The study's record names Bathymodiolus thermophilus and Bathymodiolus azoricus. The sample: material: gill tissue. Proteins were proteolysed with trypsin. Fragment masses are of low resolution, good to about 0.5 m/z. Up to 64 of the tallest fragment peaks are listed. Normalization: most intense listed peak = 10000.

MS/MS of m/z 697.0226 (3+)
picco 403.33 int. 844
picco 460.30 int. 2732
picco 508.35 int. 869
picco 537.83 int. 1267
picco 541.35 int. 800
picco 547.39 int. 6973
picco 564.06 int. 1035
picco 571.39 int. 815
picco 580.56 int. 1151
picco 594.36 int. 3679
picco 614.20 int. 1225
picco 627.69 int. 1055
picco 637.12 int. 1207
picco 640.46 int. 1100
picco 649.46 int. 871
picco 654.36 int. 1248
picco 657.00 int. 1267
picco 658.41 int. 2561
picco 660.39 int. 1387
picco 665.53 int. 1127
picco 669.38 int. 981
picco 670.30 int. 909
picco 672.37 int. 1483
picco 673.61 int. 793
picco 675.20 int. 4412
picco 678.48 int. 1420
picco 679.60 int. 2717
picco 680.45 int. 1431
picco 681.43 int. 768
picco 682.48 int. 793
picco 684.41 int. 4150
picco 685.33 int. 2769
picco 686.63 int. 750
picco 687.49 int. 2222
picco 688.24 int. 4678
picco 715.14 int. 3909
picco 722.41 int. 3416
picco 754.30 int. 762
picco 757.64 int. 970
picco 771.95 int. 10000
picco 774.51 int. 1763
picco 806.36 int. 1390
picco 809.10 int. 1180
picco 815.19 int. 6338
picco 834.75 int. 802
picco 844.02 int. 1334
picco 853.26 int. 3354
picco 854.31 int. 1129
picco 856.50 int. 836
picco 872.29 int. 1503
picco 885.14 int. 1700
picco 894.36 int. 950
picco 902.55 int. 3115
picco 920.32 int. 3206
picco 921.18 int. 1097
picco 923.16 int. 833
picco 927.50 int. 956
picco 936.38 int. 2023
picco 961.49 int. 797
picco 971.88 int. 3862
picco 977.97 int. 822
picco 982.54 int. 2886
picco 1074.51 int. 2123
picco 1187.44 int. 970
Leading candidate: TSVDQGSGTQLIQNISGGQAK 0.99
PTMs: none | Molecular formula: C85H145N27O34 | Bond coverage: 11 of 20
Peak annotations:
ion	m/z
y4	403.33
y5	460.30
y6	547.39
y7	660.39
y8	774.51
y9	902.55
y10(2+)	508.35
y13(2+)	679.60
b7	675.20
b10	961.49
b11	1074.51
b11(2+)	537.83
b12(2+)	594.36
b15(2+)	771.95
b20(2+)	971.88
b13-H2O(2+)	649.46
b19-H2O(2+)	927.50
b13(2+) or b7-NH3	658.41
y17(2+) or b17(2+)	844.02